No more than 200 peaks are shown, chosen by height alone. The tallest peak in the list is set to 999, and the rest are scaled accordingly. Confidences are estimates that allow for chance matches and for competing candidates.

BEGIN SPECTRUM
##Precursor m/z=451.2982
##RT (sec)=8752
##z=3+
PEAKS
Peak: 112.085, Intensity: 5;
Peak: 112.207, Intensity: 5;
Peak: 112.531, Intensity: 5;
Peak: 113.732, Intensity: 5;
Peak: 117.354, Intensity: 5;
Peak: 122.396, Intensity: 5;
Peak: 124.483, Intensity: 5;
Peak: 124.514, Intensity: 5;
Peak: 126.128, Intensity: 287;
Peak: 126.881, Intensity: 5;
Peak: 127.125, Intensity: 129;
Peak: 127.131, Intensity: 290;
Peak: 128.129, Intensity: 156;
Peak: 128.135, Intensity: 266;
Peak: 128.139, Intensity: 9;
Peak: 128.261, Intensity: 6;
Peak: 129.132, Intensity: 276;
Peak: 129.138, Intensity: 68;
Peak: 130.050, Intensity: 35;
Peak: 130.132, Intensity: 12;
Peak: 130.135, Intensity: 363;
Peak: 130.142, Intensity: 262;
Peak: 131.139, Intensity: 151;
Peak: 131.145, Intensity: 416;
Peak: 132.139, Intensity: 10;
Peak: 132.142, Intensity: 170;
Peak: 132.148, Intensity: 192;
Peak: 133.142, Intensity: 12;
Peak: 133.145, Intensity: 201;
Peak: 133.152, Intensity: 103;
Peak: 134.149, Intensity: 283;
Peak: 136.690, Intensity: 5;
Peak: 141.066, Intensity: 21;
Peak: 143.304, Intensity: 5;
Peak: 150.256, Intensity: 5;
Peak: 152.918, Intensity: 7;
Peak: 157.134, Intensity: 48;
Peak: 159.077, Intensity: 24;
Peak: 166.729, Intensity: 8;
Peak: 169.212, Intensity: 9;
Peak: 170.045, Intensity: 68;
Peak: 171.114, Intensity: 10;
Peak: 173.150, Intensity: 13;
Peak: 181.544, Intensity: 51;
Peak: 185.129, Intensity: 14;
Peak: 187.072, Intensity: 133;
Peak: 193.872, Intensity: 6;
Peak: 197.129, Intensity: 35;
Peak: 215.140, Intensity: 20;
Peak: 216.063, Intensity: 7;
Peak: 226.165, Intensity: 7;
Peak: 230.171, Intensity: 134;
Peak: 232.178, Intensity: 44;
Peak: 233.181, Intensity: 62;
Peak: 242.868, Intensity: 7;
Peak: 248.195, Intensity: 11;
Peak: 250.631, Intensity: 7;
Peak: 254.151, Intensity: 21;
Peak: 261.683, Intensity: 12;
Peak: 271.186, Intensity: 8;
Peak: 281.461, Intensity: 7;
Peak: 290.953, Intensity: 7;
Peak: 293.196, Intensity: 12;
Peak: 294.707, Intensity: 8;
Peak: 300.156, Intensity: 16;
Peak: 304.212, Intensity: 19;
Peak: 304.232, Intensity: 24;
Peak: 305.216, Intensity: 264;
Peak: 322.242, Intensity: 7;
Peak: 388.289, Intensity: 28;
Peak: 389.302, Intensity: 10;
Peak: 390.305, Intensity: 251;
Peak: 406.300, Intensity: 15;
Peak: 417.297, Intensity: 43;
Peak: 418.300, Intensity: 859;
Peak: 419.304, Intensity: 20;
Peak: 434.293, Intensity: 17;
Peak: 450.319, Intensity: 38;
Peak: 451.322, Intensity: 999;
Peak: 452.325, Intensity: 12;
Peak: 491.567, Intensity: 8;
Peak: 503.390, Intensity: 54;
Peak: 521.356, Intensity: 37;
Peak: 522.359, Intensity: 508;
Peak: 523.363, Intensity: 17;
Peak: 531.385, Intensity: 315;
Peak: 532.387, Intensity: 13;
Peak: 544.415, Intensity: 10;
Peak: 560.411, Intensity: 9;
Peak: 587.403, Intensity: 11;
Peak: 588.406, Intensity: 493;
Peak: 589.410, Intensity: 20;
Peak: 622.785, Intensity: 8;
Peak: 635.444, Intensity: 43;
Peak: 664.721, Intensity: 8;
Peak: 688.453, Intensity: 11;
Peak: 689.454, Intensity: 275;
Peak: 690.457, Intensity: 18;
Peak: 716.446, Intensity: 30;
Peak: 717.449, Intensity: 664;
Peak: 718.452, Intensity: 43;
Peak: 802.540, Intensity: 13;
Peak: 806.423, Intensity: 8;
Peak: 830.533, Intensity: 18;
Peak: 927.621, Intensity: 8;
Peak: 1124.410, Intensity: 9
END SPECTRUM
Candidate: [+304.2071]-LIGELAK[+304.2071] - moderate, 80%; [+304.2071]-LLADLAK[+304.2071] - very weak, 5%
The evidence is split between these peptides.
Peak labels (first sequence): 126.128 = tag reporter | 127.125 = tag reporter | 127.131 = tag reporter | 128.129 = tag reporter | 128.135 = tag reporter | 128.139 = tag reporter | 129.132 = tag reporter | 129.138 = tag reporter | 130.132 = tag reporter | 130.135 = tag reporter | 130.142 = tag reporter | 131.139 = tag reporter | 131.145 = tag reporter | 132.139 = tag reporter | 132.142 = tag reporter | 132.148 = tag reporter | 133.142 = tag reporter | 133.145 = tag reporter | 133.152 = tag reporter | 134.149 = tag reporter | 157.134 = int. LA-CO | 159.077 = int. GE-CO | 171.114 = int. IG | 185.129 = int. LA | 187.072 = int. GE | 226.165 = y(1)^2 | 261.683 = y(2)^2 | 300.156 = int. IGE | 305.216 = tag ion | 390.305 = a(1) | 418.300 = b(1) | 419.304 = b(1) iso1 | 434.293 = y(1)-NH3 | 503.390 = a(2) | 522.359 = y(2) | 523.363 = y(2) iso1 | 531.385 = b(2) | 532.387 = b(2) iso1 | 560.411 = a(3) | 588.406 = b(3) | 589.410 = b(3) iso1 | 635.444 = y(3) | 689.454 = a(4) | 690.457 = a(4) iso1 | 717.449 = b(4) | 718.452 = b(4) iso1 | 802.540 = a(5) | 830.533 = b(5)

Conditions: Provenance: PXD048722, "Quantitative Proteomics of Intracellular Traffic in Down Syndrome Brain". The sample analysed here came from Mus musculus. Digest: trypsin. Source instrument: Orbitrap Fusion.